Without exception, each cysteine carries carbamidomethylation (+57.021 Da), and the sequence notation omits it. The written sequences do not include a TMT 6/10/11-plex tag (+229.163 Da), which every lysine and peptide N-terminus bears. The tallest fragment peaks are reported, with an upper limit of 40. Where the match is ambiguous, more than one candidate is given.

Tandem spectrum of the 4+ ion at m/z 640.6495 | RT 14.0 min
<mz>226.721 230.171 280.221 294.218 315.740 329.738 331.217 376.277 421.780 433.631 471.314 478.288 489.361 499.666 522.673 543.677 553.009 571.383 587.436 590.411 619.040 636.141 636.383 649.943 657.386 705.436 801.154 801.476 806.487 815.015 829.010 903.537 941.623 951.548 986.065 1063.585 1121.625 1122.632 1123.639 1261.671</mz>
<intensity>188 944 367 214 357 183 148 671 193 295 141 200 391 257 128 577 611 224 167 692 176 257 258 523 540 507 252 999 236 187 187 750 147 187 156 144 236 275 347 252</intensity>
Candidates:
  KAP[+15.9949]AVKPTCPTDTLK, 75%
What each peak is:
* 230.171 = cleaved tag
* 294.218 = b1++
* 329.738 = b2++
* 376.277 = y1+
* 421.780 = b4++
* 433.631 = b6+++
* 471.314 = b5++
* 489.361 = y2+
* 499.666 = b8+++
* 553.009 = b9+++
* 587.436 = b1+
* 590.411 = y3+
* 619.040 = b11+++
* 636.141 = precursor-H2O++++
* 636.383 = precursor-NH3++++
* 649.943 = b6++
* 657.386 = b12+++
* 705.436 = y4+
* 806.487 = y5+
* 829.010 = b9++
* 903.537 = y6+
* 941.623 = b5+
* 951.548 = y13++
* 1261.671 = y9+

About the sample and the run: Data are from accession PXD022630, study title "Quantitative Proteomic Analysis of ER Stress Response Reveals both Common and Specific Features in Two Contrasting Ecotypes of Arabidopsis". The sample analysed here came from Arabidopsis thaliana. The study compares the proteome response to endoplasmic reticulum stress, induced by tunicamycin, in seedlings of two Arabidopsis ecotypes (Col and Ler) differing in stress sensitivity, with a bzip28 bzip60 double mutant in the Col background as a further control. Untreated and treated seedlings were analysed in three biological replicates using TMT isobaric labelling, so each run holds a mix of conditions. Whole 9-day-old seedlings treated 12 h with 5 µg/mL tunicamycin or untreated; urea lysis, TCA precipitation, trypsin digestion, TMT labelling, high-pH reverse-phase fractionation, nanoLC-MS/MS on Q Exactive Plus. Peptides were generated by digestion with trypsin. Fragmentation was carried out by HCD.